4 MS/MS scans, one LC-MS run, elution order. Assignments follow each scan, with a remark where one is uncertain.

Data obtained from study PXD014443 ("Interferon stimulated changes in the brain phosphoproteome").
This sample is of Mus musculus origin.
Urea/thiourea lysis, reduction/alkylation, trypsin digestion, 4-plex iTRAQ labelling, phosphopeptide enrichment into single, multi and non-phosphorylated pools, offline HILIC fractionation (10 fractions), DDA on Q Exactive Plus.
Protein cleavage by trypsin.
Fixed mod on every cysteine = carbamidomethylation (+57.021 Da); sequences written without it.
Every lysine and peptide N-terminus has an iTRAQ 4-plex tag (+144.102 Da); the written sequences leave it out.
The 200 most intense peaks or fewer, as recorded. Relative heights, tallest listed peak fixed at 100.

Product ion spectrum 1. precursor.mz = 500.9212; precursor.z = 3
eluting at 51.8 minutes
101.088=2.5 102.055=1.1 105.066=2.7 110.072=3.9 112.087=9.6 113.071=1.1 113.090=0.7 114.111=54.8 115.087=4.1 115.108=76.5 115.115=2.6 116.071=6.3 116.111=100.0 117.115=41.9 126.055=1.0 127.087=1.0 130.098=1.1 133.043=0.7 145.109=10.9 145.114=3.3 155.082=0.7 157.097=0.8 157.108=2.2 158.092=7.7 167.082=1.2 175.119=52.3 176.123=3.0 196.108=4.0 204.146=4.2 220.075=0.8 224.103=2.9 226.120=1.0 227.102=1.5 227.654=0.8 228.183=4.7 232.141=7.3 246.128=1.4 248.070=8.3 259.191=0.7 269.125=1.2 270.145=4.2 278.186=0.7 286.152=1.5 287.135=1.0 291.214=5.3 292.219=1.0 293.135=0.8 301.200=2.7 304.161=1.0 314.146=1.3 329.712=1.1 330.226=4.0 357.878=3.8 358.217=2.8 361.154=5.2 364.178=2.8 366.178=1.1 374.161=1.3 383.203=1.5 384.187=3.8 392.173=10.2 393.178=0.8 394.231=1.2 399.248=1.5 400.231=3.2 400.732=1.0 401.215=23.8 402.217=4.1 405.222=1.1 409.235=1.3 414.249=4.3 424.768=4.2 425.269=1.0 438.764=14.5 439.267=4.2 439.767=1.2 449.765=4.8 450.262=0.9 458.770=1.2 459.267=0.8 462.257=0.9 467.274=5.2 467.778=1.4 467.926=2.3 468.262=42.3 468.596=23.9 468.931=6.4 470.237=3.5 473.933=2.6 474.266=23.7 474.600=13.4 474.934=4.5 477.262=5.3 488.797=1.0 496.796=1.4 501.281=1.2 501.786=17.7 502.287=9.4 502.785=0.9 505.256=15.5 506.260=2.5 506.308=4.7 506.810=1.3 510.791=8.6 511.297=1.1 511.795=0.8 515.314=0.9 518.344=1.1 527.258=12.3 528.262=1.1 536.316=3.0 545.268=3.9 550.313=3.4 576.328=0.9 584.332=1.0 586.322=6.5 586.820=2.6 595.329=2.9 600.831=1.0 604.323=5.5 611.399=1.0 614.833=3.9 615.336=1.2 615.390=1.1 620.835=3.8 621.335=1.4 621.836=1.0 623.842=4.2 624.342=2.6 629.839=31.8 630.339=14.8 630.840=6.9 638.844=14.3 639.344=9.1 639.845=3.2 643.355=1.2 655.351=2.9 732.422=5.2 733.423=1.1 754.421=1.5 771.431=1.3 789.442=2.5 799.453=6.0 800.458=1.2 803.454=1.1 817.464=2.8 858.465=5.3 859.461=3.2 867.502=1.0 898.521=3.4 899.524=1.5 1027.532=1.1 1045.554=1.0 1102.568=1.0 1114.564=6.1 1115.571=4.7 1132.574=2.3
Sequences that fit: {"SCLVKGS[+79.9663]PER": "99%"}
Fragment matches: 116.111 tag reporter, 115.108 tag reporter, 114.111 tag reporter, 175.119 y1, 468.262 p-H3PO4(3+), 117.115 tag reporter, 468.596 p-H3PO4(3+) iso1, 401.215 y3, 505.256 b3, 438.764 b5(2+), 527.258 y5-H3PO4, 145.109 whole tag, 392.173 b2, 112.087 imm(R-NH3), 158.092 y1-NH3, 232.141 b1, 468.931 p-H3PO4(3+) iso2, 799.453 y6-H3PO4, 604.323 b4, 477.262 a3, 467.274 b6(2+), 449.765 y7-H3PO4(2+), 506.308 y8-H3PO4(2+), 204.146 a1, 439.267 b5(2+) iso1, 402.217 y3 iso1, 330.226 internal-KG, 614.833 b9-H3PO4(2+), 384.187 y3-NH3, 470.237 y4-H3PO4, 898.521 y7-H3PO4, 550.313 b8-H3PO4(2+), 400.231 y6-H3PO4(2+), 176.123 y1 iso1, 364.178 a2, 115.115 tag reporter, 506.260 b3 iso1, 157.108 y1-H2O, 227.102 internal-PE, 286.152 y2-H2O, 899.524 y7-H3PO4 iso1, 383.203 y3-H2O, 467.778 b6(2+) iso1, 374.161 b2-H2O, 506.810 y8-H3PO4(2+) iso1, 439.767 b5(2+) iso2, 800.458 y6-H3PO4 iso1, 615.336 b9-H3PO4(2+) iso1, 528.262 y5-H3PO4 iso1, 102.055 imm(E), 287.135 y2-NH3, 400.732 y6-H3PO4(2+) iso1, 304.161 y2, 576.328 a4, 393.178 b2 iso1, 113.090 imm(R-NH3) iso1, 133.043 imm(C(cam))

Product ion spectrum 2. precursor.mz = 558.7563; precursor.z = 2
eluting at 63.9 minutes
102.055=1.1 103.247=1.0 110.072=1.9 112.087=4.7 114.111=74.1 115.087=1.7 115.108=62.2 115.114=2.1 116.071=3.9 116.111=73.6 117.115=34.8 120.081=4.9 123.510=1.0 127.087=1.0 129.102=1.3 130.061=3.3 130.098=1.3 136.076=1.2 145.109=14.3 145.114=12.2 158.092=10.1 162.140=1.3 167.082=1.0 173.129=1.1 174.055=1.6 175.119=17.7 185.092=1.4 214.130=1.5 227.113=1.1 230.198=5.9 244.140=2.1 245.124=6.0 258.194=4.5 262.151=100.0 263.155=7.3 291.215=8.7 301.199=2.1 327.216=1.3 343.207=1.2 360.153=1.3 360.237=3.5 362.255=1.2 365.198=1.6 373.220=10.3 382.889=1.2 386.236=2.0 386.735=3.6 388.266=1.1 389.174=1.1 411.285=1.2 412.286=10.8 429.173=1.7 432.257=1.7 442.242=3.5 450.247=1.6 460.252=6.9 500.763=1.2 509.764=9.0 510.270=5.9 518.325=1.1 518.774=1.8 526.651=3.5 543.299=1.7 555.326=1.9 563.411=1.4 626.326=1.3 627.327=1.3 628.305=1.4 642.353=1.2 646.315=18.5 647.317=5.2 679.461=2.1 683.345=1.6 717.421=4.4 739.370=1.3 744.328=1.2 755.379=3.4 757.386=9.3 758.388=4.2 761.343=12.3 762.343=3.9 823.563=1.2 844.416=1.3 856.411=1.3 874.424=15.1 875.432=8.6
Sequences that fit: {"IDSIS[+79.9663]DSR": "70%", "IDS[+79.9663]ISDSR": "30%"}
Fragment matches, taking the likeliest candidate: 262.151 y2, 114.111 tag reporter, 116.111 tag reporter, 115.108 tag reporter, 117.115 tag reporter, 646.315 y6-H3PO4, 175.119 y1, 145.109 whole tag, 761.343 y7-H3PO4, 373.220 b2, 158.092 y1-NH3, 757.386 b6-H3PO4, 509.764 p-H3PO4(2+), 263.155 y2 iso1, 460.252 b3, 245.124 y2-NH3, 230.198 a1, 510.270 p-H3PO4(2+) iso1, 647.317 y6-H3PO4 iso1, 112.087 imm(R-NH3), 258.194 b1, 758.388 b6-H3PO4 iso1, 762.343 y7-H3PO4 iso1, 442.242 b3-H2O, 244.140 y2-H2O, 115.114 tag reporter, 555.326 b4-H2O, 432.257 a3, 360.153 y3-NH3, 844.416 b7-H3PO4, 642.353 b5-H3PO4

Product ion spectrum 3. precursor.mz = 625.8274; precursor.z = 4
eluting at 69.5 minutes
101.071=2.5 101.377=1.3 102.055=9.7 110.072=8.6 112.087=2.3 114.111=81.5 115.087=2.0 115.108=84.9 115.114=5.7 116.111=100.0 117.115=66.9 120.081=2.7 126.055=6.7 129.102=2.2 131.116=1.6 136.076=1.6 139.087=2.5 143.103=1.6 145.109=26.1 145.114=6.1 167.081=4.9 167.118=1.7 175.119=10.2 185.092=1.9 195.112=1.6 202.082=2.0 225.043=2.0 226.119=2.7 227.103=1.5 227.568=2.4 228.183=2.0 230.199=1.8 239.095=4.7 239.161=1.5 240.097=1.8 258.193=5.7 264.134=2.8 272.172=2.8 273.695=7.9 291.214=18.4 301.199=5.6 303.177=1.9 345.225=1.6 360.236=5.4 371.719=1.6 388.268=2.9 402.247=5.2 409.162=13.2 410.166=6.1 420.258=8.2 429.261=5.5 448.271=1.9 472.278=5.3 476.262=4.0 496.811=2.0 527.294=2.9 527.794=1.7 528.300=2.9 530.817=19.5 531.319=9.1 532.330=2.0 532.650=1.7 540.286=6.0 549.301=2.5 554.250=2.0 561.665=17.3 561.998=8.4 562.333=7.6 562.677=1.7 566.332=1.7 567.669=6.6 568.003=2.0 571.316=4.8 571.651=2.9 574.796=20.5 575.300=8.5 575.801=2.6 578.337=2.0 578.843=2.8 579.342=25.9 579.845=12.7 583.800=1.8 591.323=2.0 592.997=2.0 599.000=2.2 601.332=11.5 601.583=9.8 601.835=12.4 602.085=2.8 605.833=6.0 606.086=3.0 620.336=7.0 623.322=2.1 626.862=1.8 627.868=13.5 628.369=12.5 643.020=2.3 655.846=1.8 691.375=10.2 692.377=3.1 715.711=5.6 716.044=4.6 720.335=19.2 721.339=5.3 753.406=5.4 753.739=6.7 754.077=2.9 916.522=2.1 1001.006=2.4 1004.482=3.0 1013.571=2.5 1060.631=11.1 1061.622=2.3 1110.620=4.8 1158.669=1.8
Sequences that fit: {"LSMEDSKS[+79.9663]PPPKAAEEK": "98%"}
Fragment matches: 116.111 tag reporter, 115.108 tag reporter, 114.111 tag reporter, 117.115 tag reporter, 145.109 whole tag, 579.342 y8(2+), 574.796 b8-H3PO4(2+), 530.817 y7(2+), 720.335 b5, 291.214 y1, 627.868 y9(2+), 579.845 y8(2+) iso1, 628.369 y9(2+) iso1, 601.835 p-H3PO4(4+) iso2, 601.332 p-H3PO4(4+), 1060.631 y7, 691.375 y5, 601.583 p-H3PO4(4+) iso1, 102.055 imm(E), 531.319 y7(2+) iso1, 575.300 b8-H3PO4(2+) iso1, 420.258 y2, 620.336 y4, 540.286 b7(2+), 258.193 b1, 115.114 tag reporter, 360.236 internal-SK, 721.339 b5 iso1, 402.247 y2-H2O, 476.262 b3, 692.377 y5 iso1, 602.085 p-H3PO4(4+) iso3, 575.801 b8-H3PO4(2+) iso2, 549.301 y3, 623.322 b9-H3PO4(2+), 448.271 a3, 230.199 a1, 167.118 internal-PP-CO, 345.225 b2, 195.112 internal-PP

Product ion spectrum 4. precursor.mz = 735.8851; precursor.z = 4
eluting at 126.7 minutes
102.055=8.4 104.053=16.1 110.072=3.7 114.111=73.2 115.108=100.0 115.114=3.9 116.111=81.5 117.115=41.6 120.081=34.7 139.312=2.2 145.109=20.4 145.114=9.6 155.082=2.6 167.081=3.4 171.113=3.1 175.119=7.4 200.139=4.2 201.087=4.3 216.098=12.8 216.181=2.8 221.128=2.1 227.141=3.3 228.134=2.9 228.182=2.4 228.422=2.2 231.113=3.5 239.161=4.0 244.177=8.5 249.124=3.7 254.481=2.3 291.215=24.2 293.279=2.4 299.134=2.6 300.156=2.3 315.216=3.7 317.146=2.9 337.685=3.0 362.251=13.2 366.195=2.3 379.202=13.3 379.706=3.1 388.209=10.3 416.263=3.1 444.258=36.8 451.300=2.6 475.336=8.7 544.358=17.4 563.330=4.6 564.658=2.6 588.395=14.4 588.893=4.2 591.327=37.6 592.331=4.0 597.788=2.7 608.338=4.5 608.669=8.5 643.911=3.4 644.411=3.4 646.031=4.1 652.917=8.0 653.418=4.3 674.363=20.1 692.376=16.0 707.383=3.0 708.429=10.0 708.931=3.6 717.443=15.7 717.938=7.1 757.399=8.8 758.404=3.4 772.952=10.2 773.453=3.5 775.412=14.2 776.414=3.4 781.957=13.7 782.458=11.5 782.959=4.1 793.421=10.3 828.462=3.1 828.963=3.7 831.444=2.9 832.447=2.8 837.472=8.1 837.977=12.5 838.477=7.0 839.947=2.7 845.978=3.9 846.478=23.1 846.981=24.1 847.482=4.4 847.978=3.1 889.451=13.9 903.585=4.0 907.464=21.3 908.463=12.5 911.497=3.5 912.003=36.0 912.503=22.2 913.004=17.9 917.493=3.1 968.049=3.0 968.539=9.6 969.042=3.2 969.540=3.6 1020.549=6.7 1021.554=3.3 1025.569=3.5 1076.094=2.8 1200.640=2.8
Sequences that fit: {"VAEFTTNLMEEEEKSKS[+79.9663]LAK": "95%", "VAEFTTNLMEEEEKS[+79.9663]KSLAK": "5%"}
Fragment matches, taking the likeliest candidate: 115.108 tag reporter, 116.111 tag reporter, 114.111 tag reporter, 117.115 tag reporter, 591.327 b4, 444.258 b3, 912.003 y12-H3PO4(2+), 120.081 imm(F), 291.215 y1, 846.981 y11-H3PO4(2+) iso1, 846.478 y11-H3PO4(2+), 912.503 y12-H3PO4(2+) iso1, 907.464 b7, 145.109 whole tag, 674.363 b5-H2O, 913.004 y12-H3PO4(2+) iso2, 544.358 y4-H3PO4, 104.053 imm(M), 692.376 b5, 717.443 y9-H3PO4(2+), 588.395 y7-H3PO4(2+), 775.412 b6-H2O, 889.451 b7-H2O, 781.957 y10-H3PO4(2+), 362.251 y2, 216.098 internal-TN, 908.463 b7 iso1, 782.458 y10-H3PO4(2+) iso1, 793.421 b6, 968.539 y13-H3PO4(2+), 475.336 y3, 244.177 b1, 102.055 imm(E), 652.917 y8-H3PO4(2+), 717.938 y9-H3PO4(2+) iso1, 1020.549 b8, 563.330 a4, 847.482 y11-H3PO4(2+) iso2, 201.087 internal-AE, 653.418 y8-H3PO4(2+) iso1, 200.139 internal-NL-CO, 588.893 y7-H3PO4(2+) iso1, 782.959 y10-H3PO4(2+) iso2, 592.331 b4 iso1, 903.585 y6-H3PO4, 115.114 tag reporter, 315.216 b2, 249.124 internal-FT, 969.540 y13-H3PO4(2+) iso2, 231.113 internal-FT-H2O, 1025.569 y14-H3PO4(2+), 776.414 b6-H2O iso1, 1021.554 b8 iso1, 969.042 y13-H3PO4(2+) iso1, 847.978 y11-H3PO4(2+) iso3, 416.263 a3, 317.146 internal-TTN, 228.134 internal-NL, 1076.094 y15-H3PO4(2+), 216.181 a1, 299.134 internal-TTN-H2O, 221.128 internal-FT-CO